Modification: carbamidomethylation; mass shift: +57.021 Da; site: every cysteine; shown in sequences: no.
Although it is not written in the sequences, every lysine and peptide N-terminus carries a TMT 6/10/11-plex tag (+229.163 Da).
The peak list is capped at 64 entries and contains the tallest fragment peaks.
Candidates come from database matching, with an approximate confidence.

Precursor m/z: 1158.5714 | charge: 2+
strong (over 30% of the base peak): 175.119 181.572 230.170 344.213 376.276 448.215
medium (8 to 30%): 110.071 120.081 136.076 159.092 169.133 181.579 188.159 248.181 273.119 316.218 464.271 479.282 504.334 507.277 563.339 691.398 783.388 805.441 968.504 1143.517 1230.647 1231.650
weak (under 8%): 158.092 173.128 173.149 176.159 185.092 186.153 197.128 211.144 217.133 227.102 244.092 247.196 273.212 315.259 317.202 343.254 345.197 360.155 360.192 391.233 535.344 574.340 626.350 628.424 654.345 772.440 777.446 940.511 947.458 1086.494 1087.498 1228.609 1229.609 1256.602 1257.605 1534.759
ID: NYFESTDGLIWVVDSADR (prob. 99%)
Mass error: +0.4 ppm; Matched intensity: 54%; Cleavages seen: 10 of 17; Observed mass: 2315.128 Da
Ion assignments: 175.119 y1; 448.215 y4; 947.458 y8; 1230.647 y11; 344.213 b1; 507.277 b2; 654.345 b3; 783.388 b4; 1086.494 b7; 1143.517 b8; 1256.602 b9; 158.092 y1-NH3; 273.119 y2-NH3; 316.218 a1; 479.282 a2; 626.350 a3; 1228.609 a9; 120.081 Imm-F; 136.076 Imm-Y; 159.092 Imm-W; 230.170 cleaved tag; 1087.498 b7 13C; 1229.609 a9 13C; 1231.650 y11 13C; 1257.605 b9 13C

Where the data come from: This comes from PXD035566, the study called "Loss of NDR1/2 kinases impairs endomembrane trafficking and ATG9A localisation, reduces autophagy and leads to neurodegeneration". The analysed material came from Mus musculus. Conditions of this sample: strain: C57BL/6J background; material: hippocampus; time: postnatal day 20; extract: total proteome (phospho-enrichment flow-through), high-pH reversed-phase fraction; tmt mix: 5 control and 5 Ndr1/2 double knockout hippocampi; fraction: high-pH fraction 4. Peptides were produced with trypsin as the protease. How were the spectra acquired? On Orbitrap Eclipse, using HCD.